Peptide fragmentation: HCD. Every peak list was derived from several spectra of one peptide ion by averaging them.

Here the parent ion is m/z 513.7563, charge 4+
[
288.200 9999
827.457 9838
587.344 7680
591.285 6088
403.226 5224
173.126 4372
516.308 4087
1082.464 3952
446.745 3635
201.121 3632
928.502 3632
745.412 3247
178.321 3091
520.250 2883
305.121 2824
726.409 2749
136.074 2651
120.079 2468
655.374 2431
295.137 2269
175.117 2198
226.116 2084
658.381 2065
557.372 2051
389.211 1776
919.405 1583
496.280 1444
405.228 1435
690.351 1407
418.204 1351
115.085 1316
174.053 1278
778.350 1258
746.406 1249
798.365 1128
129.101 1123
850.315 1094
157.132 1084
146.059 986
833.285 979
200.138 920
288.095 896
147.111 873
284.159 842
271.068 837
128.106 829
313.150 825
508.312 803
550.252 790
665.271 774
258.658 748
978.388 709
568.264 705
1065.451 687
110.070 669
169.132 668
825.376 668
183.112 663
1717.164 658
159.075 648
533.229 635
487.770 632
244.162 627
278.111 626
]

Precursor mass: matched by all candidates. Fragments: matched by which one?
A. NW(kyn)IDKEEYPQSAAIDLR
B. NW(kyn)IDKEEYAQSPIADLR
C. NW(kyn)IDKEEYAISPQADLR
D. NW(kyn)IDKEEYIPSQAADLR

Answer: A
b and y ions matched: 13 for A, 10 for B, 9 for C and 10 for D.

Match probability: 0.99
Assigned peaks:
y1: 175.117
y2: 288.200
y3: 403.226
y4: 516.308
y4++: 258.658
y5: 587.344
y6: 658.381
y7: 745.412
b2: 305.121
b3: 418.204
b4: 533.229
b7: 919.405
b8: 1082.464
b2-NH3: 288.095
internal PQS-H2O: 295.137
internal PQS: 313.150
internal KEEY: 550.252
imm(Y): 136.074
y7 isotope: 746.406